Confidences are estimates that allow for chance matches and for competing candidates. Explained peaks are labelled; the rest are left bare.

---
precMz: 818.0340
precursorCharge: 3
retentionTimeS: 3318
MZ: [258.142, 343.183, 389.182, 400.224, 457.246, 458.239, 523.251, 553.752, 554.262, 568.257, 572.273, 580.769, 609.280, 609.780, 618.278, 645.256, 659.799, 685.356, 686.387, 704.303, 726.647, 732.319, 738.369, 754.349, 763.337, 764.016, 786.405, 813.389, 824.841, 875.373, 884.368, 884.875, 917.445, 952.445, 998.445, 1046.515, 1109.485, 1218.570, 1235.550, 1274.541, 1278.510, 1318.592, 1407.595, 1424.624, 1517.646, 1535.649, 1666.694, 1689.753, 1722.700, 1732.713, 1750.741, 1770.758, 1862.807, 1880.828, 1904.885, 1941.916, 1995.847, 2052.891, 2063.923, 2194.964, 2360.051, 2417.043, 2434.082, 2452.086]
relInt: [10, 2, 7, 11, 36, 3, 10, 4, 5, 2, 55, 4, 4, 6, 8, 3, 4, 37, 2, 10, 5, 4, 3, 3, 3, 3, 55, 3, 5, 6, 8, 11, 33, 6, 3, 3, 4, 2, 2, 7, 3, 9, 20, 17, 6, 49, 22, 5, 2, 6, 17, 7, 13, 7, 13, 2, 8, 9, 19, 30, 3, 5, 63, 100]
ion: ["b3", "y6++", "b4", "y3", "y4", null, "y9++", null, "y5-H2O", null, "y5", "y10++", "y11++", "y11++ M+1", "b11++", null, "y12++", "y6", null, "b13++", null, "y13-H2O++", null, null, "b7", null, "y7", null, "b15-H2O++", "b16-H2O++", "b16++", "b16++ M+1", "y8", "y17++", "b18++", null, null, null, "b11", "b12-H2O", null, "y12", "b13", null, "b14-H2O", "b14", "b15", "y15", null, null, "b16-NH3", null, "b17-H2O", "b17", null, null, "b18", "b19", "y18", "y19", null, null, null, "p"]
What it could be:
1) SGIMC[Carbamidomethyl]TIHAYTGDQMTLDGPQR (confidence 0.99)
Mods: carbamidomethylation on C5 | Molecular formula: C101H162N30O35S3 | Calculated mass: 2451.0981 Da | Explained intensity: 80% | Bonds covered: 14 of 21 | Neutral mass: 2451.080 Da | Order not fixed by the main ion series: S1-I3, T6-I7, H8-Y10, P20-R22

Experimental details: Peptides were produced with trypsin as the protease.